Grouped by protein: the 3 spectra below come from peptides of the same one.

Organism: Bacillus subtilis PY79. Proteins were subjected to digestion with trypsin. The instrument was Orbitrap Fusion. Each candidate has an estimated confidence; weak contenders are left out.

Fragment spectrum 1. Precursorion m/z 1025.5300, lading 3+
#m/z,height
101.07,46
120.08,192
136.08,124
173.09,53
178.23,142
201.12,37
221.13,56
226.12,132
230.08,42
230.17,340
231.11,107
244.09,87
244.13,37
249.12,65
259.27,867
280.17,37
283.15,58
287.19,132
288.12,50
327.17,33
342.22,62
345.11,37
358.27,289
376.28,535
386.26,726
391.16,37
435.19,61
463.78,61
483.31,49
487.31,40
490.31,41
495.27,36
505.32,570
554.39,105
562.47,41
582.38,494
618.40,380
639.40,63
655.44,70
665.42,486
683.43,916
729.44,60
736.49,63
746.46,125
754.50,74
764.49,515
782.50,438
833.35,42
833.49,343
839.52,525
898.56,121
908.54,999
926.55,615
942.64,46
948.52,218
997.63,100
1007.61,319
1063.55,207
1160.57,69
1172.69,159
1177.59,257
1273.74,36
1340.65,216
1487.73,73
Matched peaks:
mz,ion
908.54,b8-H2O
683.43,b5
386.26,b2
926.55,b8
505.32,y2
376.28,y1
839.52,b7
764.49,b6-H2O
582.38,b4
665.42,b5-H2O
782.50,b6
618.40,y3
833.49,y5
230.17,cleaved tag
1007.61,b9-H2O
358.27,a2
1177.59,y8
948.52,y6
1340.65,y9
1063.55,y7
120.08,F immonium
1172.69,b10
287.19,b1
226.12,internal VGS-H2O
746.46,y4
136.08,Y immonium
898.56,a8
231.11,internal FT-H2O
554.39,a4
244.09,internal DQ
754.50,a6
1487.73,y10
655.44,a5
1160.57,y8-NH3
249.12,internal FT
435.19,internal FTAD
729.44,y4-NH3
221.13,internal FT-CO
173.09,internal TA
288.12,internal TAD
483.31,b3
101.07,Q immonium
230.08,internal ND
487.31,y2-H2O
391.16,internal DQF
244.13,internal VGS
201.12,internal VT
345.11,internal NDD
1273.74,b11
Call: (tmt)-GVPVTVGSVFTADQFYNDDSQIEK(tmt)
Reliability: 0.99

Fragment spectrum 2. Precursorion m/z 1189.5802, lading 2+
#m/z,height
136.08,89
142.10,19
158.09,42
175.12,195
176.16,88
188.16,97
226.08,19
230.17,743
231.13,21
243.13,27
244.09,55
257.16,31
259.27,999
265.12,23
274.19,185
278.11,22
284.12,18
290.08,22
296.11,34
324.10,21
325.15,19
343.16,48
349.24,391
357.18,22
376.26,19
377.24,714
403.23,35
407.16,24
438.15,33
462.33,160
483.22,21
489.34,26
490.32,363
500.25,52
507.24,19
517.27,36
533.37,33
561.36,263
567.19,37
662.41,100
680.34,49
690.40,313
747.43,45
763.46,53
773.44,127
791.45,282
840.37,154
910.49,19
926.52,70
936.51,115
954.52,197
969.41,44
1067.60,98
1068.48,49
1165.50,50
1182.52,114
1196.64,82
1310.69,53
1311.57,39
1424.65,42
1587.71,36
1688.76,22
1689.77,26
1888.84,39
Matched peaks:
mz,ion
230.17,cleaved tag
377.24,b1
349.24,a1
490.32,b2
690.40,b4
791.45,b5
561.36,b3
954.52,b6
175.12,y1
274.19,y2
462.33,a2
840.37,y6
773.44,b5-H2O
936.51,b6-H2O
1182.52,y9
662.41,a4
1067.60,b7
136.08,Y immonium
1196.64,b8
926.52,a6
244.09,internal EN
763.46,a5
1310.69,b9
500.25,y4-NH3
1165.50,y9-NH3
1068.48,y8
680.34,y5
343.16,internal ENV
969.41,y7
1424.65,y11
158.09,y1-NH3
1311.57,y10
1888.84,y15
567.19,internal EC(cam)YN
517.27,y4
1587.71,y12
403.23,y3
296.11,internal C(cam)Y-CO
438.15,internal C(cam)YN
533.37,a3
257.16,y2-NH3
243.13,internal LE
1689.77,y13+i
407.16,internal YNE
265.12,internal TY
290.08,internal EC(cam)
357.18,internal LEN
1688.76,y13
278.11,internal YN
324.10,internal C(cam)Y
507.24,internal ETYL
226.08,internal EN-H2O
325.15,internal ENV-H2O
Call: (tmt)-FIAETYLENVEC(cam)YNEVR
Reliability: 0.99

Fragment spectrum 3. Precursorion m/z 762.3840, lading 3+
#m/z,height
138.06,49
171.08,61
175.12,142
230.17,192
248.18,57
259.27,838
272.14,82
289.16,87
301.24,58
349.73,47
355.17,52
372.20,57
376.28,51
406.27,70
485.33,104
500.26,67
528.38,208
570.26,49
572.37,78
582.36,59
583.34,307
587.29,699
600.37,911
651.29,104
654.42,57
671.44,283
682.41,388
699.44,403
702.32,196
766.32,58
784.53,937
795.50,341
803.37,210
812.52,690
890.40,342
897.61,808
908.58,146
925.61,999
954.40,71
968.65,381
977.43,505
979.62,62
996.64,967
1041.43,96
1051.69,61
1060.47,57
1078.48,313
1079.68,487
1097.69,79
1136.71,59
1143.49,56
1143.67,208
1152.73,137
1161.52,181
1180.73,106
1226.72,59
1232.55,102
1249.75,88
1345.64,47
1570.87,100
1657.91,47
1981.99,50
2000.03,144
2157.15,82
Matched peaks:
mz,ion
925.61,b6
996.64,b7
784.53,a5
600.37,b3
897.61,a6
587.29,y5-CH4SO
812.52,b5
977.43,y9-CH4SO
1079.68,b8-CH4SO
699.44,b4
682.41,b4-NH3
968.65,a7
890.40,y8-CH4SO
795.50,b5-NH3
1078.48,y10-CH4SO
583.34,b3-NH3
671.44,a4
803.37,y7-CH4SO
1143.67,b8
702.32,y6-CH4SO
230.17,cleaved tag
908.58,b6-NH3
175.12,y1
1180.73,b9-CH4SO
651.29,y5
1570.87,b13-CH4SO
1041.43,y9
289.16,y2
272.14,y2-NH3
572.37,a3
954.40,y8
500.26,y4-CH4SO
979.62,b7-NH3
1226.72,b9-H2O
582.36,b3-H2O
766.32,y6
301.24,a1
372.20,y3-CH4SO
1657.91,b14-CH4SO
Call: (tmt)-VRDVILAM(ox)TSSTDSQM(ox)NR
Reliability: 0.99

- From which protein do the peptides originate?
  Purine nucleoside phosphorylase DeoD-type (deoD, O34925).

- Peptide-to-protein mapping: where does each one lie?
  FIAETYLENVECYNEVR (27-43), VRDVILAMTSSTDSQMNR (100-117), GVPVTVGSVFTADQFYNDDSQIEK (145-168).

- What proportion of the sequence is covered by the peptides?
  25% (59 of 233 residues).